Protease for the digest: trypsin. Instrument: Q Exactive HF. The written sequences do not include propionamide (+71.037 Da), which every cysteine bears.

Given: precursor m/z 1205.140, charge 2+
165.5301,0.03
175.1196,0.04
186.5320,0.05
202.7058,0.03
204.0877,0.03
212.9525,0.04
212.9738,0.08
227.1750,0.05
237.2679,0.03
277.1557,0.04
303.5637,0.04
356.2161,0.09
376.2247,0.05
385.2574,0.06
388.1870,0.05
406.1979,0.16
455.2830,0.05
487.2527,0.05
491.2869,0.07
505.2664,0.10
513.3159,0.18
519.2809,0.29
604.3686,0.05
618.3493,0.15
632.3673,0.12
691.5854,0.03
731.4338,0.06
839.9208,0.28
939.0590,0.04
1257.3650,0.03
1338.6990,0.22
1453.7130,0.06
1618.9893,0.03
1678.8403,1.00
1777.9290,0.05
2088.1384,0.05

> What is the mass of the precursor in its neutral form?
It comes to 2408.265 Da, via (m/z − 1.00728) × 2.

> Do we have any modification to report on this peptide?
Modifications to report: none.

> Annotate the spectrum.
y1 +R 175.1196
y3 +PL 385.2574
y4 +Q 513.3159
y12 1338.6990
y13 +D 1453.7130
y15 +PQ 1678.8403
y15++ 839.9208
y16 +V 1777.9290
b2 +II 227.1750
b3 +E 356.2161
b4 +Y 519.2809
b5 +L 632.3673
b6 +V 731.4338
a4 491.2869
a5 604.3686
YL internal 277.1557
YLV internal 376.2247
IEY-H2O internal 388.1870
IEY internal 406.1979
EYLV internal 505.2664

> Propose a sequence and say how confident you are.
{"IIEYLVPQDGPEQSLVDQPLR": "99%"}

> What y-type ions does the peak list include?
y1, y3, y4, y12, y13, y15 and y16.

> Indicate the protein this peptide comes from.
Formimidoyltransferase-cyclodeaminase (FTCD, A0A3Q1MBB6), residues 405 to 425.

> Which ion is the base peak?
The peak at m/z 1678.8403 is the ion y15, which here means the last 15 residues (PQDGPEQSLVDQPLR), charge 1+.